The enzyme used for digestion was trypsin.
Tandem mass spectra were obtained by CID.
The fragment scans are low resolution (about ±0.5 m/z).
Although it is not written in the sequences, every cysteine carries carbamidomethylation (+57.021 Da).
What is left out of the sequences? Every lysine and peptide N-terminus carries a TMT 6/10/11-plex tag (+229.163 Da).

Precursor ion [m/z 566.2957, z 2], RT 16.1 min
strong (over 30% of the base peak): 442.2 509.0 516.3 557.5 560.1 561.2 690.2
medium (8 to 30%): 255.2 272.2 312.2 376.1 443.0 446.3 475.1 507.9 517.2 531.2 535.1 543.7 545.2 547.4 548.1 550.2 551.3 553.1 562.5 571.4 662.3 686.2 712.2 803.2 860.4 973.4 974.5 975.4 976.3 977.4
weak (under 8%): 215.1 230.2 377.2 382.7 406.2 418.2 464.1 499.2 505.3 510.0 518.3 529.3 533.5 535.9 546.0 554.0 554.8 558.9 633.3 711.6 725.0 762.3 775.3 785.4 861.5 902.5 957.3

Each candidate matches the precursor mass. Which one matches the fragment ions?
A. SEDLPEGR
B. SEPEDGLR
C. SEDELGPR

C.

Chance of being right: 99%
Labelled peaks: 272.2 = y2 | 442.2 = y4 | 571.4 = y5 | 686.2 = y6 | 446.3 = b2 | 561.2 = b3 | 690.2 = b4 | 803.2 = b5 | 860.4 = b6 | 957.3 = b7 | 255.2 = y2-NH3 | 312.2 = y3-NH3 | 785.4 = b5-H2O | 418.2 = a2 | 775.3 = a5 | 557.5 = precursor-H2O++ | 443.0 = y4 isotope | 861.5 = b6 isotope